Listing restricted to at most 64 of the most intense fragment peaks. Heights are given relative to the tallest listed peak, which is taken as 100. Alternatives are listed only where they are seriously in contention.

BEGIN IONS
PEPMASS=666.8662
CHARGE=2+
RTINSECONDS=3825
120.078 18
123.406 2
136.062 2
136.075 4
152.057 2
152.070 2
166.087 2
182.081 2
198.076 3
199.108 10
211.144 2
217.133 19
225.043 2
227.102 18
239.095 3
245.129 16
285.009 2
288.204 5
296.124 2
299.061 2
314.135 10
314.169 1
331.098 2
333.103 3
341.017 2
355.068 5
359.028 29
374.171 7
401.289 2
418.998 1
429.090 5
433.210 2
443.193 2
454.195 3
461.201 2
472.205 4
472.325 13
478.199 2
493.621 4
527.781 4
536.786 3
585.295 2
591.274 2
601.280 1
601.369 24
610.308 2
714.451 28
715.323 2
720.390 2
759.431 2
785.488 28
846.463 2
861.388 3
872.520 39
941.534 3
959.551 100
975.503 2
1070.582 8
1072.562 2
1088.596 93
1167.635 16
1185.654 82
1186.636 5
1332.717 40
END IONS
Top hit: FPESSAIEALRL
Certainty: 99%
Could also be: none in contention
Mods: none
Molecular formula: C60H97N15O19
Theoretical neutral mass: 1331.7085 Da
Precursor mass error: +7.0 ppm
Explained intensity: 81%
Protein match: Protein SON (SON, P18583)
Species: Homo sapiens
Observed mass: 1331.718 Da
Order not fixed by the main ion series: R11-L12
Assigned peaks: 199.108 is int PE-CO, 217.133 is a2, 227.102 is int PE, 245.129 is b2, 288.204 is y2, 296.124 is int PES-H2O, 314.135 is int PES, 314.169 is int AIE, 374.171 is b3, 401.289 is y3, 433.210 is a4, 443.193 is b4-H2O, 461.201 is b4, 472.205 is int PESSA, 472.325 is y4, 601.369 is y5, 714.451 is y6, 785.488 is y7, 872.520 is y8, 941.534 is y9-H2O, 959.551 is y9, 1070.582 is y10-H2O, 1088.596 is y10, 1167.635 is y11-H2O, 1185.654 is y11, 1332.717 is p

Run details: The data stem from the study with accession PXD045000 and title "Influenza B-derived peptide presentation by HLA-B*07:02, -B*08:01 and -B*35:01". The sample derives from Homo sapiens. Recorded for this sample: strain: C1R.B*35:01; material: B-lymphoblastoid cells; genotype: transfected with HLA-B*35:01; treatment: uninfected; extract: HLA class I peptides immunopurified with W6/32 antibody; fraction: pool 4. The peptides were analyzed without enzymatic digestion. For these measurements the instrument was Q Exactive.